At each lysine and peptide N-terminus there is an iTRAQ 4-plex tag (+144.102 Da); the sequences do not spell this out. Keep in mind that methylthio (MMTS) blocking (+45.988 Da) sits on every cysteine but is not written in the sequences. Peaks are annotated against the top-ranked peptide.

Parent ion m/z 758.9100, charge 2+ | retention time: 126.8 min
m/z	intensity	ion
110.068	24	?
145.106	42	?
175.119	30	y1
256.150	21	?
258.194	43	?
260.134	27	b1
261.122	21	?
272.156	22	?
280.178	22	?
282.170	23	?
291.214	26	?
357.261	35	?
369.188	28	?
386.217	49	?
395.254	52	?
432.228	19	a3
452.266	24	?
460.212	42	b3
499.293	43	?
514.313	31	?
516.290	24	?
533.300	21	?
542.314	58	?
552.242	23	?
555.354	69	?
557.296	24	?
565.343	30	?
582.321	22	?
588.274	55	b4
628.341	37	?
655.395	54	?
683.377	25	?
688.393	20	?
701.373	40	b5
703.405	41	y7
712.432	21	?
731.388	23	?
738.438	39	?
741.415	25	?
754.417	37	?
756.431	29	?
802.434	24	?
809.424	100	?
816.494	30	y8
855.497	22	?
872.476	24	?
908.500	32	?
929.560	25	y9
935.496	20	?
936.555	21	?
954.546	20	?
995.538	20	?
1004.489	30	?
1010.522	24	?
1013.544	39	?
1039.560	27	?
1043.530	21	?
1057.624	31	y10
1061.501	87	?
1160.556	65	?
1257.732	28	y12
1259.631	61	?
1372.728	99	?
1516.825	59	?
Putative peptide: DAEQLIAAITTAR
Confidence: moderate, 75%
Measured neutral mass: 1515.805 Da

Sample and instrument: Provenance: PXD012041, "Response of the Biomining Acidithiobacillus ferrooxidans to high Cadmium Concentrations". The analysed material came from Acidithiobacillus ferrooxidans ATCC 53993. Conditions of this sample: strain: ATCC 53993; material: cells; itraq mix: control (114), adapted to 100 mM CdSO4 (115), 60 min shock in 75 mM CdSO4 (116). The protease used was trypsin. Source instrument: TripleTOF 5600.